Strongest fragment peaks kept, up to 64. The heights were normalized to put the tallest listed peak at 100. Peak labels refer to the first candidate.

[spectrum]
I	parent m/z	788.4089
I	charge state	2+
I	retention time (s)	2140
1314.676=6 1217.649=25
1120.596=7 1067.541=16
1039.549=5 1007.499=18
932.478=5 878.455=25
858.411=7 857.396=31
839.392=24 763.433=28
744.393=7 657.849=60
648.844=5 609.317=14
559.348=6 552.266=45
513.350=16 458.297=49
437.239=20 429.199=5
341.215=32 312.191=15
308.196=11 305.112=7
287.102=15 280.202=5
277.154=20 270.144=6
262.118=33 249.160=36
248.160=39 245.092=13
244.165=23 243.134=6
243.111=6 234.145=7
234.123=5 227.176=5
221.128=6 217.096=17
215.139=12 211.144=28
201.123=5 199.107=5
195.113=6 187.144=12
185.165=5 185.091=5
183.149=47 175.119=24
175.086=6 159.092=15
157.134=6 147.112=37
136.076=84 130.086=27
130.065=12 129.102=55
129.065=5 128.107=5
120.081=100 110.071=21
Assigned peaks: y1 147.11 | y2 248.16 | y4 458.30 | y5 559.35 | y7 763.43 | y8 878.46 | y9 1007.50 | y10 1120.60 | y11 1217.65 | y11++ 609.32 | y12 1314.68 | y12++ 657.85 | b2 262.12 | y1-H2O 129.10 | y1-NH3 130.09 | y12-H2O++ 648.84 | b2-NH3 245.09 | a2 234.12 | PPI internal 308.20 | TPL internal 312.19 | PPIE internal 437.24 | PPIED internal 552.27 | imm(F) 120.08
Best hit: FNPPIEDGFTPLTK (99%)
Modifications: none; Formula: C74H110N16O22; Monoisotopic mass: 1574.7981 Da; Mass error: +3.3 ppm; Explained intensity: 51%; Cleavages seen: 10 of 13; Neutral mass: 1574.803 Da

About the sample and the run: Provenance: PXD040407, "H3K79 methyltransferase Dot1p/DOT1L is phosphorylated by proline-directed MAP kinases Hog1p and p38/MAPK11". Organism: Saccharomyces cerevisiae. Sample conditions: material: purified Dot1p protein (gel band). enzyme=trypsin. MS used: Q Exactive HF.